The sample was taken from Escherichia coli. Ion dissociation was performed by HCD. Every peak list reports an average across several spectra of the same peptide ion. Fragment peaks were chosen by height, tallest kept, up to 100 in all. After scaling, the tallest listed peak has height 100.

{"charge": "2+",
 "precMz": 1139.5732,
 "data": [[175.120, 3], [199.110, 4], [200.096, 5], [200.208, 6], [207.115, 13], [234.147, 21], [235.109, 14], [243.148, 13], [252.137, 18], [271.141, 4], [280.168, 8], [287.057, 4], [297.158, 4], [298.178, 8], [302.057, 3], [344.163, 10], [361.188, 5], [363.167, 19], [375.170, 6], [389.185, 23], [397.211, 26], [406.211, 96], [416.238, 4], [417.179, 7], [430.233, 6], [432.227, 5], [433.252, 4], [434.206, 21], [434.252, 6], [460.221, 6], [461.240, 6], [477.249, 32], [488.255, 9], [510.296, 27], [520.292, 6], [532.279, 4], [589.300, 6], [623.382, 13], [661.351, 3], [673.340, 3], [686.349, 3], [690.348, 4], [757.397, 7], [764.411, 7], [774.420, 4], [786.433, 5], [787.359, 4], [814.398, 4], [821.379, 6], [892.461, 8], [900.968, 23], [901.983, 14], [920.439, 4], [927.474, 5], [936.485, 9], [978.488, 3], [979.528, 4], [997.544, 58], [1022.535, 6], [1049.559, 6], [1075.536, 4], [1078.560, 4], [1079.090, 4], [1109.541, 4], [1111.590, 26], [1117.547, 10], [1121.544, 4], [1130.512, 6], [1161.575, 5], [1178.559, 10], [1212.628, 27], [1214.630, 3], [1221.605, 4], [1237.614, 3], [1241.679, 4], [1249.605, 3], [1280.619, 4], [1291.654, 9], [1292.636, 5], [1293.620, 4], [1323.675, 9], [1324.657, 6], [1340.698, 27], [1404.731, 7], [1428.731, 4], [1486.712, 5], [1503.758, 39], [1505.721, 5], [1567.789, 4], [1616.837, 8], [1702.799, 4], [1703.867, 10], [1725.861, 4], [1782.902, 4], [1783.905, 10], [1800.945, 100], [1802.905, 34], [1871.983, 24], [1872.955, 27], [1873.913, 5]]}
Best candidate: AYK(+43.99)APSLYQTNPNYILYSK
Conf.: firm
Bond coverage: 15 of 18
Species: Escherichia coli
Interpreted peaks: 207.115 = a2, 234.147 = y2, 235.109 = b2, 280.168 = internal-PSL-H2O, 298.178 = internal-PSL, 344.163 = internal-QTN, 375.170 = internal-PNY, 389.185 = b3-H2O, 397.211 = y3, 460.221 = b4-H2O, 461.240 = internal-PSLY, 488.255 = internal-PNYI, 510.296 = y4, 589.300 = internal-PSLYQ, 623.382 = y5, 690.348 = internal-PSLYQT, 757.397 = b7-H2O, 764.411 = internal-PNYILY, 786.433 = y6, 892.461 = y15-NH3²⁺, 900.968 = y15²⁺, 927.474 = y16-H2O²⁺, 936.485 = y16²⁺, 979.528 = y8-H2O, 997.544 = y8, 1022.535 = y17²⁺, 1111.590 = y9, 1212.628 = y10, 1323.675 = y11-NH3, 1324.657 = y11-NH3+i, 1340.698 = y11, 1486.712 = y12-NH3, 1503.758 = y12, 1616.837 = y13, 1703.867 = y14, 1782.902 = y15-H2O, 1783.905 = y15-NH3, 1800.945 = y15, 1871.983 = y16